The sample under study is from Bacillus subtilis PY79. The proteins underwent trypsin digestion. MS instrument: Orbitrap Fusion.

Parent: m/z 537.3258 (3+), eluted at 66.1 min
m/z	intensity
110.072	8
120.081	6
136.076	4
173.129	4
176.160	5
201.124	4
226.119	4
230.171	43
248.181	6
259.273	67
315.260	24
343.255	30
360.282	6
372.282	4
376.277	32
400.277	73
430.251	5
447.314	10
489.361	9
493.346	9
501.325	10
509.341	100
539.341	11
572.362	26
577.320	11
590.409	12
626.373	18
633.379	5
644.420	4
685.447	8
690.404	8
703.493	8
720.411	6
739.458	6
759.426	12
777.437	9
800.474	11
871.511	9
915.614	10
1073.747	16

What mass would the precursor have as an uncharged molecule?
1608.956 Da, obtained as 3 × (m/z − 1.00728).

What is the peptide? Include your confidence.
[TMT6plex]-ISAAIN[Deamidated]ALSYK[TMT6plex] (0.99)

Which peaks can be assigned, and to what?
  376.277 y1
  539.341 y2
  626.373 y3
  739.458 y4
  343.255 b1
  501.325 b3
  572.362 b4
  685.447 b5
  800.474 b6
  871.511 b7
  315.260 a1
  136.076 immonium Y
  230.171 tag ion